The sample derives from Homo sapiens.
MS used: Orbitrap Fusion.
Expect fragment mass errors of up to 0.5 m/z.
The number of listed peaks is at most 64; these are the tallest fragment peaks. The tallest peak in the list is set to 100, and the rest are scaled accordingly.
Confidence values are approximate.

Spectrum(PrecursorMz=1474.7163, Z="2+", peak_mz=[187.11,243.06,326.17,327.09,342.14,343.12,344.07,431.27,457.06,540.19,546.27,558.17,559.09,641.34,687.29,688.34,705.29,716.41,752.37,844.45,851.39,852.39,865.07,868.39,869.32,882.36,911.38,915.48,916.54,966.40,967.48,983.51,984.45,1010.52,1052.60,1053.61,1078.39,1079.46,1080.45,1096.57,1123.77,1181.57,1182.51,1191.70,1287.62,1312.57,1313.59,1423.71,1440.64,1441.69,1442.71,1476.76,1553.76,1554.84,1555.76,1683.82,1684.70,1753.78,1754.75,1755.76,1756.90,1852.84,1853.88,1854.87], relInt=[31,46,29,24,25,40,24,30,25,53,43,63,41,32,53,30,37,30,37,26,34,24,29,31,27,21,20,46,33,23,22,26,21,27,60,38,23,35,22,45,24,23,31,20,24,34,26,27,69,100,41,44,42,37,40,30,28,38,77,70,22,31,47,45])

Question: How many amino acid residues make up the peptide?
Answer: A total of 26 residues.

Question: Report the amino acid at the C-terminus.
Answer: Lysine, symbol K.

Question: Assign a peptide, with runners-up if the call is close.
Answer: DVQNTFYDIVAELGAMEHAQAVDYIK(+8.01)
Certainty: 0.99
Close rivals: nothing close

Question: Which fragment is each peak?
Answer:
mz,ion
187.11,a2
326.17,b3-NH3
343.12,b3
431.27,y3
457.06,b4
540.19,b5-H2O
546.27,y4
558.17,b5
687.29,b6-H2O
688.34,b6-H2O 13C
705.29,b6
716.41,y6
844.45,y7
851.39,b7-NH3
868.39,b7
915.48,y8
916.54,y8 13C
966.40,b8-NH3
983.51,b8 or y18^2+
1052.60,y9
1053.61,y9 13C
1078.39,b9-H2O
1079.46,b9-NH3
1080.45,b9-NH3 13C
1096.57,b9
1181.57,y10
1312.57,y11
1313.59,y11 13C
1423.71,y13-NH3
1440.64,y13
1553.76,y14
1554.84,y14 13C
1753.78,y16
1852.84,y17

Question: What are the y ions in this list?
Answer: y3, y4, y6, y7, y8, y9, y10, y11, y13, y14, y16 and y17.

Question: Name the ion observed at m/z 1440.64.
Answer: What appears at m/z 1440.64 is y13, namely the last 13 residues (GAMEHAQAVDYIK), charge 1+.

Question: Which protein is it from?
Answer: NADPH--cytochrome P450 reductase (POR, P16435), residues 638 to 663.